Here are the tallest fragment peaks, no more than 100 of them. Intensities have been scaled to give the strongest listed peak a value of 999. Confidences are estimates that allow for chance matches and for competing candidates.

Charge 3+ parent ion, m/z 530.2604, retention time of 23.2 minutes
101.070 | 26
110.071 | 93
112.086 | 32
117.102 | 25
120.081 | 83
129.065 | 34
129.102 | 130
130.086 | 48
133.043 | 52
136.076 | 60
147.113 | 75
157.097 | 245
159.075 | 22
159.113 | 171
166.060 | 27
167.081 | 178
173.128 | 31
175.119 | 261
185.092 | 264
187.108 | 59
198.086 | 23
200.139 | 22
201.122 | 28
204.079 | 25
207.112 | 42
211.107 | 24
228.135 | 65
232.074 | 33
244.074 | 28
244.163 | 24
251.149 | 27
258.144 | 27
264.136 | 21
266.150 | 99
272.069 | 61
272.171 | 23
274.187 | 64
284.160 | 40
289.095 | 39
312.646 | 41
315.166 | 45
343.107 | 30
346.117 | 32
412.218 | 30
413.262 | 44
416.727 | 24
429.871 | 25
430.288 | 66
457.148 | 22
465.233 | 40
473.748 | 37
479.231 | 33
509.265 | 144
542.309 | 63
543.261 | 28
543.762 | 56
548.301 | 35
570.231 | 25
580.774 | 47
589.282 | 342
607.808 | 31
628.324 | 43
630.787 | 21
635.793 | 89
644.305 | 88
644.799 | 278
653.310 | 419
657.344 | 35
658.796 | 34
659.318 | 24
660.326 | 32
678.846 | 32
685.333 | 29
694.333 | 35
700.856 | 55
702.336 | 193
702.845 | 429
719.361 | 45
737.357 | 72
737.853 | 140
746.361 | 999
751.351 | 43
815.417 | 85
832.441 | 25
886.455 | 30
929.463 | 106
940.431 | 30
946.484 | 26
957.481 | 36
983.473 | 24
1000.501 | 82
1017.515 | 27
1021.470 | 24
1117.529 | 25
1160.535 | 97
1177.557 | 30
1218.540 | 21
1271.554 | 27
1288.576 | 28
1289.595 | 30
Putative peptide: PSVQC[+57.0215]ANLC[+57.0215]ERVR
Match confidence: 99%
Mods: carbamidomethylation on C5 and carbamidomethylation on C9 | Monoisotopic mass: 1587.7610 Da | Error: -1.0 ppm | Share of listed intensity explained: 74% | Bonds covered: 11 of 12 | Observed mass: 1587.759 Da
Labelled peaks:
| m/z | ion |
|---|---|
| 101.070 | Imm-Q |
| 112.086 | Imm-R-NH3 |
| 133.043 | Imm-C(cam) |
| 157.097 | a2 |
| 159.113 | int SV-CO |
| 167.081 | b2-H2O |
| 175.119 | y1 |
| 185.092 | b2 |
| 187.108 | int SV |
| 200.139 | int VQ-CO |
| 204.079 | int C[+57.0215]A-CO |
| 228.135 | int VQ |
| 232.074 | int C[+57.0215]A |
| 266.150 | b3-H2O |
| 274.187 | y2 |
| 284.160 | b3 |
| 289.095 | int QC[+57.0215] |
| 315.166 | int SVQ |
| 346.117 | int C[+57.0215]AN |
| 412.218 | b4 |
| 413.262 | y3-NH3 |
| 416.727 | y6^2+ |
| 430.288 | y3 |
| 465.233 | y7-NH3^2+ |
| 473.748 | y7^2+ |
| 509.265 | y8^2+ |
| 542.309 | y4-NH3 |
| 589.282 | y9^2+ |
| 644.305 | y10-H2O^2+ |
| 644.799 | y10-NH3^2+ |
| 653.310 | y10^2+ |
| 694.333 | y11-NH3^2+ |
| 702.336 | y5-NH3 |
| 702.845 | y11^2+ |
| 719.361 | y5 |
| 737.357 | y12-H2O^2+ |
| 737.853 | y12-NH3^2+ |
| 746.361 | y12^2+ |
| 815.417 | y6-NH3 |
| 832.441 | y6 |
| 929.463 | y7-NH3 |
| 946.484 | y7 |
| 1000.501 | y8-NH3 |
| 1017.515 | y8 |
| 1160.535 | y9-NH3 |
| 1177.557 | y9 |
| 1288.576 | y10-NH3 |

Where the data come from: The sample: run type: standard. Fragmentation was carried out by HCD. Material: synthetic peptides.